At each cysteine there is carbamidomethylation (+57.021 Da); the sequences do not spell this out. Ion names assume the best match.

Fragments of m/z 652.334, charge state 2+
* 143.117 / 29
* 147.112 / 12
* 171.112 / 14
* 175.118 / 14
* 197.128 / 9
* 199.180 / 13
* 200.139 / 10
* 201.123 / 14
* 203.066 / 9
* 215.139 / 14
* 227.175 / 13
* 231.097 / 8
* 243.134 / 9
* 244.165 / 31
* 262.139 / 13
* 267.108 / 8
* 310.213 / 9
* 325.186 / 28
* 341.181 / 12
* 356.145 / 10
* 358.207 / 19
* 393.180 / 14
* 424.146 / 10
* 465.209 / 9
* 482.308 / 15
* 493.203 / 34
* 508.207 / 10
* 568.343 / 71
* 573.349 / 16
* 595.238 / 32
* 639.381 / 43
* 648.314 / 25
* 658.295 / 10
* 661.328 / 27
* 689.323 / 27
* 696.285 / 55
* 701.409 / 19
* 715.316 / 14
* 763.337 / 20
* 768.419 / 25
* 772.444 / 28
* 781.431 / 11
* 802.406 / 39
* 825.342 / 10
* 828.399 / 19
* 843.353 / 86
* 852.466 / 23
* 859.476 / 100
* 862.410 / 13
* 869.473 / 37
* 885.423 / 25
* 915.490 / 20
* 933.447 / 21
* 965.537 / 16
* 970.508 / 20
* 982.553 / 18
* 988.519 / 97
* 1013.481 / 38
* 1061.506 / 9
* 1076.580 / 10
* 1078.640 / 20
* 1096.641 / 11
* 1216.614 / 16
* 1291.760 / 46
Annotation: 175.118 is y1 | 203.066 is b2 | 573.349 is y4 | 701.409 is y5 | 772.444 is y6 | 859.476 is y7 | 970.508 is y8-18 | 988.519 is y8
Top hit: SDIESAQWIVR
Probability correct: 99%
Mods: none | Molecular formula: C57H90N16O19 | Monoisotopic mass: 1302.6568 Da | Backbone bonds with an ion: 7 of 10 | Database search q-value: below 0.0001 | Protein match: FACT complex subunit SSRP1 (A0A3Q0KPJ4) | Position in protein: 45-55 | Measured neutral mass: 1302.653 Da
Probably co-isolated: ANATHYGLGAGVFTSDMDK [z=3] - 147.112 is y1 | 262.139 is y2 | 393.180 is y3 | 508.207 is y4 | 595.238 is y5 | 658.295 is b6 | 696.285 is y6 | 715.316 is b7 | 828.399 is b8 | 843.353 is y7 | 885.423 is b9 | 1013.481 is b11

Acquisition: organism=Schistosoma mansoni. Conditions of this sample: material: esophageal fragment of adult worm; time: adult, 45 days after mouse infection. Digestion protease: trypsin. Spectra were acquired on Q Exactive HF.